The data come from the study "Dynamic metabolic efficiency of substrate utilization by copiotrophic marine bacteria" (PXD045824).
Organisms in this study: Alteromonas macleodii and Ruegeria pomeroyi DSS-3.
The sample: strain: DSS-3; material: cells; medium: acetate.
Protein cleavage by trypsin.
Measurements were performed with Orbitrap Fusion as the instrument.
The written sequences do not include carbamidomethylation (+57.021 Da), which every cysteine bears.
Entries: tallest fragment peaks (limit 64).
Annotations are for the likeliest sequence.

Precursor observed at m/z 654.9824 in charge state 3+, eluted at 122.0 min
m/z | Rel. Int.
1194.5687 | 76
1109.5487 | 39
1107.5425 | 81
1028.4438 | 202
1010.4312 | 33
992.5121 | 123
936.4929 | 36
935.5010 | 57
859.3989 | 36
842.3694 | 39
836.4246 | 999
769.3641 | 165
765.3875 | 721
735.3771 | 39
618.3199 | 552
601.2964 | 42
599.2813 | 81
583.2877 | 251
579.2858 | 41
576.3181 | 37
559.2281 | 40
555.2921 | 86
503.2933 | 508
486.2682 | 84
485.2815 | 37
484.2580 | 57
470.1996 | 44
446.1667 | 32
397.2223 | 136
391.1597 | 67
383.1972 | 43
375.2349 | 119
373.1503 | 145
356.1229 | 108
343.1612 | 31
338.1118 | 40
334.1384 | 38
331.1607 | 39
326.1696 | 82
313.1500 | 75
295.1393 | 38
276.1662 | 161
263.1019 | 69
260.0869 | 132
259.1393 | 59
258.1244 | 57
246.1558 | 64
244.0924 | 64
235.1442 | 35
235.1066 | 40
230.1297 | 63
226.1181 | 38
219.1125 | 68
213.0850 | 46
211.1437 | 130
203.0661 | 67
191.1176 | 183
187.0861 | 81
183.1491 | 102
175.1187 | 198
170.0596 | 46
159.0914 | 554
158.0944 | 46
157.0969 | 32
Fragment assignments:
- y1 +R, 175.1187
- y2 +T, 276.1662
- y3 +V, 375.2349
- y4 +Q, 503.2933
- y5 +D, 618.3199
- y6 +F, 765.3875
- y6^2+, 383.1972
- y7 +A, 836.4246
- y8 +V, 935.5010
- y9 +G, 992.5121
- y10 +D, 1107.5425
- y11 +S, 1194.5687
- b2 +WA, 258.1244
- b3 +D, 373.1503
- b4 +P, 470.1996
- b5 +L, 583.2877
- b6 +W, 769.3641
- b9 +SDG, 1028.4438
- y1-NH3, 158.0944
- y2-NH3, 259.1393
- y4-H2O, 485.2815
- y4-NH3, 486.2682
- y5-NH3, 601.2964
- b9-H2O, 1010.4312
- a2, 230.1297
- a5, 555.2921
- int. GV, 157.0969
- int. PL-CO, 183.1491
- int. AF-CO, 191.1176
- int. SD, 203.0661
- int. PL, 211.1437
- int. DP, 213.0850
- int. AF, 219.1125
- int. FD-CO, 235.1066
- int. DQ, 244.0924
- int. SDG, 260.0869
- int. FD, 263.1019
- int. DPL, 326.1696
- int. AFD, 334.1384
- int. DQV, 343.1612
- int. FDQ, 391.1597
- int. PLW, 397.2223
- int. WSDG, 446.1667
- int. PLWS, 484.2580
- int. PLWSD, 599.2813
- immonium W, 159.0914
Leading candidate: WADPLWSDGVAFDQVTR
Reliability: 99%
Modifications: none | Elemental formula: C90H127N23O27 | Theoretical neutral mass: 1961.9272 Da | Precursor mass error: -0.9 ppm | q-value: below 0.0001 | Source protein: Twin-arginine translocation pathway signal sequence domain protein (SPO1860, Q5LSA8) | Location: 94-110 | Taxon: Ruegeria pomeroyi | Residues the ladder does not order: W1-A2